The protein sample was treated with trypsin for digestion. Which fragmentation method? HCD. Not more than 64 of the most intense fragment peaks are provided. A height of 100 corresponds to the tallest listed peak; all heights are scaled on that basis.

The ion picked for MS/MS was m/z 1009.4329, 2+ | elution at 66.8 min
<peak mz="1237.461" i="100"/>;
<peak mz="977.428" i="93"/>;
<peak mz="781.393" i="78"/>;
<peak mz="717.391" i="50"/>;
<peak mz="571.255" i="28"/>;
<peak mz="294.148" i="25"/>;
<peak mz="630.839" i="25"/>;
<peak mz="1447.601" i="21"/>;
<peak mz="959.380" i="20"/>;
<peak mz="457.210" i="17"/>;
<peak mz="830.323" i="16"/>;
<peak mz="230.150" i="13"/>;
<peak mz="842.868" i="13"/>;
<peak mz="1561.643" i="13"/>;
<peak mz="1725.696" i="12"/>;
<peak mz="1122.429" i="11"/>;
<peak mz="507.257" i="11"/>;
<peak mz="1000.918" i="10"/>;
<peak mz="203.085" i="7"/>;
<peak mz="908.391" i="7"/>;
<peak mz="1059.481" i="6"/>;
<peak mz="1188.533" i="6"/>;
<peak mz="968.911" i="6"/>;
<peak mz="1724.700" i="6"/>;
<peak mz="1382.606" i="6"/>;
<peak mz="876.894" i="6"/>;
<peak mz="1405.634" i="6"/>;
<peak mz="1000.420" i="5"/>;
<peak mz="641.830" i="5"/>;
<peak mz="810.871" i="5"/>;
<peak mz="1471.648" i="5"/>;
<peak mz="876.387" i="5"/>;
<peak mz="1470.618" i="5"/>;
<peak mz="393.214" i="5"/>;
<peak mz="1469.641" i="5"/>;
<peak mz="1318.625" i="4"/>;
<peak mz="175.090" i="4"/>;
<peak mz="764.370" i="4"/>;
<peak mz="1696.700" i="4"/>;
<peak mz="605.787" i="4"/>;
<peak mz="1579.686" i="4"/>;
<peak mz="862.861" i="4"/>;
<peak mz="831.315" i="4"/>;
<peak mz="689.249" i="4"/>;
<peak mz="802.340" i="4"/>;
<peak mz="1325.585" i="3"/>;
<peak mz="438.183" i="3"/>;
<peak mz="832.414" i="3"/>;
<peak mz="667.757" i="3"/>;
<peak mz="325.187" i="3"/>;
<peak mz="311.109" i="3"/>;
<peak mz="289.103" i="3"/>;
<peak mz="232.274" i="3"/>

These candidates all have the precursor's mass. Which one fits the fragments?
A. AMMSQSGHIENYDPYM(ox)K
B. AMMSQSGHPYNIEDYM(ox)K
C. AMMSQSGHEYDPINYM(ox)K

It's C: AMMSQSGHEYDPINYM(ox)K.

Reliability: 99%
Peak labels:
* 294.15 = y2+
* 457.21 = y3+
* 571.26 = y4+
* 781.39 = y6+
* 1059.48 = y8+
* 1188.53 = y9+
* 1325.59 = y10+
* 1382.61 = y11+
* 1469.64 = y12+
* 842.87 = y14++
* 908.39 = y15++
* 203.09 = b2+
* 830.32 = b8+
* 959.38 = b9+
* 1122.43 = b10+
* 1237.46 = b11+
* 667.76 = b12++
* 1447.60 = b13+
* 1561.64 = b14+
* 1724.70 = b15+
* 862.86 = b15++
* 230.15 = y2-CH4SO+
* 393.21 = y3-CH4SO+
* 507.26 = y4-CH4SO+
* 717.39 = y6-CH4SO+
* 764.37 = y6-NH3+
* 1405.63 = y12-CH4SO+
* 1579.69 = y13-H2O+
* 810.87 = y14-CH4SO++
* 876.39 = y15-CH4SO++
* 175.09 = a2+
* 1696.70 = a15+
* 977.43 = precursor-CH4SO++
* 1000.42 = precursor-H2O++
* 1000.92 = precursor-NH3++
* 325.19 = PIN internal
* 876.89 = y15-CH4SO++ isotope